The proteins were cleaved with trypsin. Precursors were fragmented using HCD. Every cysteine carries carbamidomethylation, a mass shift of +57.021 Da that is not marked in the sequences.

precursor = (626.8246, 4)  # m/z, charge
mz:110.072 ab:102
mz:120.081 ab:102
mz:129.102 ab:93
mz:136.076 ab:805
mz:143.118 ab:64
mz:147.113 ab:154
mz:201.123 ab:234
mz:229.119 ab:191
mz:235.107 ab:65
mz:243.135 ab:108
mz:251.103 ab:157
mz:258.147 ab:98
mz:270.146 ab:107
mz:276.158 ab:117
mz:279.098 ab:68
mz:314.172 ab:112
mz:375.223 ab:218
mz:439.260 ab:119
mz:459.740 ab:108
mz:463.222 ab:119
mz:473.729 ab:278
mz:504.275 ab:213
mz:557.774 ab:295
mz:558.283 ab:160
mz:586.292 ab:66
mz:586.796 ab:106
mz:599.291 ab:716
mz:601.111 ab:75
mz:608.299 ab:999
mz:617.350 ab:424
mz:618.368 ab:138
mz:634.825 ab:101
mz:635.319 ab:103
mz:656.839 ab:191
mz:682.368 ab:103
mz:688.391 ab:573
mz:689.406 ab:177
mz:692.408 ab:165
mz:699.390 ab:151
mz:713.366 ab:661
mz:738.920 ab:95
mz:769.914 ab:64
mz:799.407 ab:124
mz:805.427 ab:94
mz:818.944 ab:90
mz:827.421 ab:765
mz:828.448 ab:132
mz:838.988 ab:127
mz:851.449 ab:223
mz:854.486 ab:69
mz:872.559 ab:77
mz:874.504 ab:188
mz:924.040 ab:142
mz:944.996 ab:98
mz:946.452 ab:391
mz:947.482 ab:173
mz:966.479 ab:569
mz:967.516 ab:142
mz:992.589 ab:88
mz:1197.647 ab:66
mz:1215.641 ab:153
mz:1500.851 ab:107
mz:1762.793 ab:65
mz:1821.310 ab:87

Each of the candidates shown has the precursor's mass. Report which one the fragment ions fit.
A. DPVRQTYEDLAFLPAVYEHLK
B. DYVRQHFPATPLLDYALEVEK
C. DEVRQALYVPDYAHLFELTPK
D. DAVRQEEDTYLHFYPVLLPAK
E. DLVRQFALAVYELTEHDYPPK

B, peptide DYVRQHFPATPLLDYALEVEK. Matched b and y ions by option: 1 for A, 15 for B, 1 for C, 1 for D and 3 for E.

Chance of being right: 99%
Assigned peaks: 110.07: imm(H), 120.08: imm(F), 129.10: y1-H2O, 136.08: imm(Y), 147.11: y1, 201.12: internal-LD-CO, 229.12: internal-LD, 235.11: internal-YA, 243.14: internal-LE, 251.10: a2, 258.15: y2-H2O, 270.15: internal-PAT, 276.16: y2, 279.10: b2, 314.17: internal-ALE, 375.22: y3, 463.22: internal-LDYA, 473.73: b7^2, 557.77: b9^2, 599.29: b10-H2O^2, 608.30: b10^2, 617.35: y5, 688.39: y6, 713.37: b12^2, 769.91: b13^2, 827.42: b14^2, 851.45: y7, 946.45: b7, 966.48: y8